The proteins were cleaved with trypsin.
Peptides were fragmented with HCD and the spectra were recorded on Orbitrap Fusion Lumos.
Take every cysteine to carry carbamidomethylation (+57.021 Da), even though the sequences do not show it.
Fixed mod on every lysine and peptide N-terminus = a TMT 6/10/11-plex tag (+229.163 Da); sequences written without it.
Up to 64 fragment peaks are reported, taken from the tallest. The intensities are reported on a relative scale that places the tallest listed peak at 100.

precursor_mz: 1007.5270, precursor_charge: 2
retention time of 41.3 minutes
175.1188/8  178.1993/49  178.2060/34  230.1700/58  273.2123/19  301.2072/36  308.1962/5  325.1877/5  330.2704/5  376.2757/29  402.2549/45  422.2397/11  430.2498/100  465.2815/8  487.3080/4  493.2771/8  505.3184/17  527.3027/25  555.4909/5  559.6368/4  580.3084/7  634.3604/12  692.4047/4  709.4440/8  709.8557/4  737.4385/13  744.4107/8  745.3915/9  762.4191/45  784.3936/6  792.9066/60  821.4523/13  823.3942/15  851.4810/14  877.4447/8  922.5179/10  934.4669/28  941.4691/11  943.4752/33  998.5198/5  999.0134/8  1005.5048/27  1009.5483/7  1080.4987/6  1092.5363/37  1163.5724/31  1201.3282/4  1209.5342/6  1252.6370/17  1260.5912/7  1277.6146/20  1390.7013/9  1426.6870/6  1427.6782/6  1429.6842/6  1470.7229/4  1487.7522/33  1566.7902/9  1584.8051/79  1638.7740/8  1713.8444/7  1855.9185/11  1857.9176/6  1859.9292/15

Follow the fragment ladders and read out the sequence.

From precursor m/z 1007.5270 and charge 2+, the neutral mass comes to 2013.039 Da.

y series, C-terminal residue first, counted from water plus a proton (19.018):
y1 376.2757: +357.2579 = K(+229.16)
y2 505.3184: +129.0427 = E
y3 634.3604: +129.0420 = E
y4 762.4191: +128.0587 = Q
y5 877.4447: +115.0256 = D
y6 934.4669: +57.0222 = G
y7 1005.5048: +71.0379 = A
y8 1092.5363: +87.0315 = S
y9 1163.5724: +71.0361 = A
y10 1277.6146: +114.0422 = N
y11 1390.7013: +113.0867 = L/I
y12 1487.7522: +97.0509 = P
y13 1584.8051: +97.0529 = P
y14 1713.8444: +129.0393 = E
Subtracting the last y ion from MH+: 300.20 = A with the terminal +229.16

Start at 1.007 (a proton) and follow the b series from the N-terminus:
b1 301.2072: +300.1999 = A with the terminal +229.16
b2 430.2498: +129.0426 = E
b3 527.3027: +97.0529 = P
b5 737.4385: +210.1358 = a gap that could be L/I + P
b6 851.4810: +114.0425 = N
b7 922.5179: +71.0369 = A
b8 1009.5483: +87.0304 = S
b(n) 1252.6370: +243.0887 = a gap that could be D + Q, or E + N, or G + W
b(n) 1638.7740: +386.1370 = a stretch of undetermined residues
Going from the last b ion to the whole peptide (MH+ minus water): 357.26 = K(+229.16)

Peptide match AEPPLNASAGDQEEK; calc. mass 2013.042 Da. The steps do not tell L from I, so the letters chosen there are not shown by the ladders.

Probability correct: 99%
Peak assignments: whole tag = 230.1700, a1 = 273.2123, b1 = 301.2072, internal PPL = 308.1962, internal PLN = 325.1877, y1 = 376.2757, a2 = 402.2549, internal PPLN = 422.2397, b2 = 430.2498, y2-H2O = 487.3080, internal PPLNA = 493.2771, y2 = 505.3184, b3 = 527.3027, internal PPLNAS = 580.3084, y3 = 634.3604, a5 = 709.4440, b5 = 737.4385, y4-H2O = 744.4107, y4-NH3 = 745.3915, y4 = 762.4191, y13-NH3++ = 784.3936, y13++ = 792.9066, b6 = 851.4810, y5 = 877.4447, b7 = 922.5179, y6 = 934.4669, precursor-H2O++ = 998.5198, precursor-NH3++ = 999.0134, y7 = 1005.5048, b8 = 1009.5483, y8 = 1092.5363, y9 = 1163.5724, b11 = 1252.6370, y10-NH3 = 1260.5912, y10 = 1277.6146, y11 = 1390.7013, y12-NH3 = 1470.7229, y12 = 1487.7522, y13-H2O = 1566.7902, y13 = 1584.8051, b14 = 1638.7740, y14 = 1713.8444